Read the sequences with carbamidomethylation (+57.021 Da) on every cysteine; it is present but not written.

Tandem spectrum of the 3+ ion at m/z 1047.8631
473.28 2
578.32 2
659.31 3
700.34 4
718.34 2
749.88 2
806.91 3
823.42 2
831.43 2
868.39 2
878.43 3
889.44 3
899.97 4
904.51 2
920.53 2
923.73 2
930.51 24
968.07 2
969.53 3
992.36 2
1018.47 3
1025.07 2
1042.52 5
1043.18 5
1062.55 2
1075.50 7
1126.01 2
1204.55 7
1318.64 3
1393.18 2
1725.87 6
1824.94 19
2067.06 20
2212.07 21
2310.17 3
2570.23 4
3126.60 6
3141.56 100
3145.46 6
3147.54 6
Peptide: CKTTINLVPENEVLNVLEGEDAETNALR (90%)
PTMs: only the fixed ones; Formula: C132H221N37O49S; Precursor error: +0.5 ppm; Explained intensity: 77%; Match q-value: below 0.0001; From protein: DNA topoisomerase 1 (topA, P06612); Position in protein: 630-657; Organism: Escherichia coli
Fragment ions: 473.28 is y4, 889.44 is y8, 1018.47 is y9, 1075.50 is y10, 1204.55 is y11, 659.31 is y12++, 2212.07 is y20, 831.43 is b7, 930.51 is b8, 700.34 is b12++, 749.88 is b13++, 1725.87 is b15, 1824.94 is b16, 969.53 is b17++, 2067.06 is b18, 1062.55 is b19++, 3141.56 is parent

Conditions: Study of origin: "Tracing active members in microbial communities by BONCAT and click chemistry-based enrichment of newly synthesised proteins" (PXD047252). Species in the dataset: Saccharomyces cerevisiae and Escherichia coli str. K-12 substr. W3110. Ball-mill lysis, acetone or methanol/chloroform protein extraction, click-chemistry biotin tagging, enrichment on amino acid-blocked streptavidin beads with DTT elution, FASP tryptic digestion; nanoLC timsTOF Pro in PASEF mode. Sample details: extract: newly synthesised protein eluate (amino acid-blocked streptavidin beads). The peptides come from proteins digested with trypsin. Measurements were performed with Bruker Daltonics timsTOF series as the instrument.